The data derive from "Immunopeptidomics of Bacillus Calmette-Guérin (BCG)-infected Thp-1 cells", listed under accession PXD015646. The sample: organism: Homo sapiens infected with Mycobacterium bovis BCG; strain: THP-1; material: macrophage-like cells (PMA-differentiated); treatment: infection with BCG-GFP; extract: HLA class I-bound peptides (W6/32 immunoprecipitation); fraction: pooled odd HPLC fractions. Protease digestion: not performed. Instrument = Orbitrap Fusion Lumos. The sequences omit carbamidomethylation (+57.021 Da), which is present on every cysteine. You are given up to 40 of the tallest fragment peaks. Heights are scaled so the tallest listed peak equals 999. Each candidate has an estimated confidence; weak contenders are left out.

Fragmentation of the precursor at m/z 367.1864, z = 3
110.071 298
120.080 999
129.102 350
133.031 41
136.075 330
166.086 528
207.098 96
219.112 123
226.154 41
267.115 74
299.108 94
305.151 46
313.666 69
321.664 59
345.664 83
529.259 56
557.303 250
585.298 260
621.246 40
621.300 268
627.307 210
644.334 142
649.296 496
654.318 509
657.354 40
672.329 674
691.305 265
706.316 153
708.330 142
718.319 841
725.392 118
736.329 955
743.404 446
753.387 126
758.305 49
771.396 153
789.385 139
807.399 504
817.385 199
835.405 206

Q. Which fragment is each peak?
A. 166.086 y1 +F, 649.296 b5, 736.329 b6 +S, 835.405 b7 +V, 585.298 b5-CH4SO, 672.329 b6-CH4SO, 718.319 b6-H2O, 771.396 b7-CH4SO, 817.385 b7-H2O, 621.300 a5, 807.399 a7, 110.071 imm. H, 120.080 imm. F

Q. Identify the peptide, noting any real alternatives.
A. HM(ox)RAHSVVF [probable, 95%]